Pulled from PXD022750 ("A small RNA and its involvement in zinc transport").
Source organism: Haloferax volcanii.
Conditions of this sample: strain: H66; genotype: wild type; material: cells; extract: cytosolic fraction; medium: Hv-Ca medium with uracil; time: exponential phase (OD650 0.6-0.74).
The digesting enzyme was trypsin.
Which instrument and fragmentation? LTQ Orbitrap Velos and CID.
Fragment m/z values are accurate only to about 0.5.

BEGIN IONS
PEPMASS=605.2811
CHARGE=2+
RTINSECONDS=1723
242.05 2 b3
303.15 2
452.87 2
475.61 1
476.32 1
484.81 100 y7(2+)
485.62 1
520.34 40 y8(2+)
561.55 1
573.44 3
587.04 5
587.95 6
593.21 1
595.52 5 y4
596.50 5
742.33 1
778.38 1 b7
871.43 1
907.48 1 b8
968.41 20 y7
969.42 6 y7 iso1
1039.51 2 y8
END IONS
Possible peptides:
1) GLAPEM(ox)YEQR 99%
Error: -1.6 ppm
Share of listed intensity explained: 86%
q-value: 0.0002